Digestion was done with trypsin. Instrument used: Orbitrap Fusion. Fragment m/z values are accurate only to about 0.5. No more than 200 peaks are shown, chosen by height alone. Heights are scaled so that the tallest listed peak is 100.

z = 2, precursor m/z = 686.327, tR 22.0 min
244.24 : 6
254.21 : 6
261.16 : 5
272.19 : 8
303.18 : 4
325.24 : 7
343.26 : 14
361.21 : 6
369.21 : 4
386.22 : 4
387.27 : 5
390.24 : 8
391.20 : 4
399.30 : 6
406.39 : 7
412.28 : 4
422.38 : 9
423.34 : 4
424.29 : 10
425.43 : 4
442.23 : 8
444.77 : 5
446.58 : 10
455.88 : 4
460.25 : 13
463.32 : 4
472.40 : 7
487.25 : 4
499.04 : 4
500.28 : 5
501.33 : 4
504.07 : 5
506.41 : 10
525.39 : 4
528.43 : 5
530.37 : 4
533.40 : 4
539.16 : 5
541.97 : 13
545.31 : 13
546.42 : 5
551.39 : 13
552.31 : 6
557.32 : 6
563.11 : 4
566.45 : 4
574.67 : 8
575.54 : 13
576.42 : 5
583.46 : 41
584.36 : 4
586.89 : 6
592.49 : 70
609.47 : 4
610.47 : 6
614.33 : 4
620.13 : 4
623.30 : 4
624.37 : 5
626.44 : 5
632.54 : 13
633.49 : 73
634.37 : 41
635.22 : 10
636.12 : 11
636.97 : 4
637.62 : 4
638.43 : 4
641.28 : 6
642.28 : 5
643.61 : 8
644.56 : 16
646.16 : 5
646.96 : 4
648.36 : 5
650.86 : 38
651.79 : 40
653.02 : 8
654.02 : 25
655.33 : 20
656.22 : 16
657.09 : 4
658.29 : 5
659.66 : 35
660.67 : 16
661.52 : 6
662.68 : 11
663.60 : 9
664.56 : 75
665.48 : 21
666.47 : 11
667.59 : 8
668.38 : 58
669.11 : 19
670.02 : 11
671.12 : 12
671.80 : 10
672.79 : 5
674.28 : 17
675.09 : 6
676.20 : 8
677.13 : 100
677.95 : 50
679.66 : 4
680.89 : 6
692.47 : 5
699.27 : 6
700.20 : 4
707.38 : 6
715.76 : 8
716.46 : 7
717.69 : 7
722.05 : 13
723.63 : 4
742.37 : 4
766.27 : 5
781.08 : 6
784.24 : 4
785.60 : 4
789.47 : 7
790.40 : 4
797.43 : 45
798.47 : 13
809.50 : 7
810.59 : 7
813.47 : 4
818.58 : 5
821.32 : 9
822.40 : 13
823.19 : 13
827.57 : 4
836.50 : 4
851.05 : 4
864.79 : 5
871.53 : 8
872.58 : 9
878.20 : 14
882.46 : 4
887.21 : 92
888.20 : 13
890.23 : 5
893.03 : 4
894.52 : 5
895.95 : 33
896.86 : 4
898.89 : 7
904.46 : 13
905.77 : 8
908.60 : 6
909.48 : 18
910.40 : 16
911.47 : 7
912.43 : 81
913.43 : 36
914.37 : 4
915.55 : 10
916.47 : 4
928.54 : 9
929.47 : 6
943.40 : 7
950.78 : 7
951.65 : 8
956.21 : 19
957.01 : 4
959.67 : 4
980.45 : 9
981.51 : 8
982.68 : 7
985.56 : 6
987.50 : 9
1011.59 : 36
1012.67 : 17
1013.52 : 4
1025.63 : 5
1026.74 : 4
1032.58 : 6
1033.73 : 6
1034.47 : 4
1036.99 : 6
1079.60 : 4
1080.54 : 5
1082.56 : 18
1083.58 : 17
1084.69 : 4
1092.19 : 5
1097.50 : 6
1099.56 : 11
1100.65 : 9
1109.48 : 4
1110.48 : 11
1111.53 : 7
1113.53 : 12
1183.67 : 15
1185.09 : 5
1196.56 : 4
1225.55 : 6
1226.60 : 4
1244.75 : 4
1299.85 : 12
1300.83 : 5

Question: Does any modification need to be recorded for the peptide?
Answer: Negative.

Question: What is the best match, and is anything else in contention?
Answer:
#1 TSTAVDMDEFKK 0.99

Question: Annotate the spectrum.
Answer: 677.13 prec-H2O++; 912.43 y7; 592.49 y10++; 797.43 y6; 913.43 y7 M+1; 1011.59 y8; 1082.56 y9; 1012.67 y8 M+1; 1183.67 y10; 343.26 b4-H2O; 551.39 y4; 798.47 y6 M+1; 541.97 y9++; 460.25 b5; 636.12 y11++; 506.41 y8++; 821.32 b8; 422.38 y3; 272.19 b3-H2O; 442.23 b5-H2O; 552.31 y4 M+1; 557.32 b6-H2O; 1225.55 b11; 361.21 b4; 1097.50 b10; 1226.60 b11 M+1

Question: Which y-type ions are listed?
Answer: y3, y4, y6, y7, y8, y9, y10 and y11.

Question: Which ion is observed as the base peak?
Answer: The peak at m/z 677.13 is the ion prec-H2O++, which here means the whole peptide after loss of water.

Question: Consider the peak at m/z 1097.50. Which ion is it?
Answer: Identity of m/z 1097.50: b10 - the first 10 residues (TSTAVDMDEF), charge 1+.

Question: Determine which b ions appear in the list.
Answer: b4, b5, b8, b10 and b11.